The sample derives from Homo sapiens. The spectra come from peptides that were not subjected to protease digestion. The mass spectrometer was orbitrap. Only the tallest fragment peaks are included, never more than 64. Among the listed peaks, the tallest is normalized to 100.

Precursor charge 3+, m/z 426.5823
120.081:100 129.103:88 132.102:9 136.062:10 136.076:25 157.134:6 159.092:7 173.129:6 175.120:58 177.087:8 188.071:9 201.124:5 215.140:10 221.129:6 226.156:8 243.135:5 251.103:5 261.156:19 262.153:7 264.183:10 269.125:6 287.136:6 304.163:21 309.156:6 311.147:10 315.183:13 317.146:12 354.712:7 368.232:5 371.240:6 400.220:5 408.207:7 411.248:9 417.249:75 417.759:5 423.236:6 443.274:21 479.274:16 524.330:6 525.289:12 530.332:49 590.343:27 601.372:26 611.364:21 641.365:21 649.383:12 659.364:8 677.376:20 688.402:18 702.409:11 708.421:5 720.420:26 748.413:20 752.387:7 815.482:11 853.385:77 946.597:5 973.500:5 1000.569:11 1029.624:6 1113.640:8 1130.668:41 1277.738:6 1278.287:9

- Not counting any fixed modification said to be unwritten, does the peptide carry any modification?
  No modification to report.

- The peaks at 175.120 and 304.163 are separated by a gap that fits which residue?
  Difference 129.043, in line with glutamate (E) (residue mass 129.043).

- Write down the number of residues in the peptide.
  Number of residues: 11.

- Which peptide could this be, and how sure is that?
  1. FTRGKSALLER [99%]

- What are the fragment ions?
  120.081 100 immonium F
129.103 88 none
132.102 9 none
136.062 10 none
136.076 25 none
157.134 6 none
159.092 7 none
173.129 6 none
175.120 58 y(1)
177.087 8 none
188.071 9 none
201.124 5 none
215.140 10 internal-LE-CO
221.129 6 a(2)
226.156 8 none
243.135 5 internal-LE
251.103 5 none
261.156 19 none
262.153 7 none
264.183 10 none
269.125 6 none
287.136 6 y(2)-NH3
304.163 21 y(2)
309.156 6 none
311.147 10 none
315.183 13 none
317.146 12 none
354.712 7 none
368.232 5 none
371.240 6 none
400.220 5 y(3)-NH3
408.207 7 none
411.248 9 none
417.249 75 y(3)
417.759 5 none
423.236 6 none
443.274 21 internal-TRGK
479.274 16 none
524.330 6 none
525.289 12 none
530.332 49 y(4)
590.343 27 b(5)
601.372 26 y(5)
611.364 21 none
641.365 21 none
649.383 12 a(6)
659.364 8 b(6)-H2O
677.376 20 b(6)
688.402 18 y(6)
702.409 11 none
708.421 5 none
720.420 26 a(7)
748.413 20 b(7)
752.387 7 none
815.482 11 none
853.385 77 none
946.597 5 none
973.500 5 none
1000.569 11 none
1029.624 6 y(9)
1113.640 8 y(10)-NH3
1130.668 41 y(10)
1277.738 6 precursor
1278.287 9 none

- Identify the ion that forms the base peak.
  m/z 120.081 corresponds to immonium F, i.e. the immonium ion of phenylalanine.

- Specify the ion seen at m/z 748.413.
  The peak at m/z 748.413 is assigned to b(7), which represents the first 7 residues (FTRGKSA), charge 1+.

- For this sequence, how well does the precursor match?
  With a calculated m/z of 426.5823, the error comes to -0.1 ppm.

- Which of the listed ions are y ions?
  y1, y2, y3, y4, y5, y6, y9 and y10.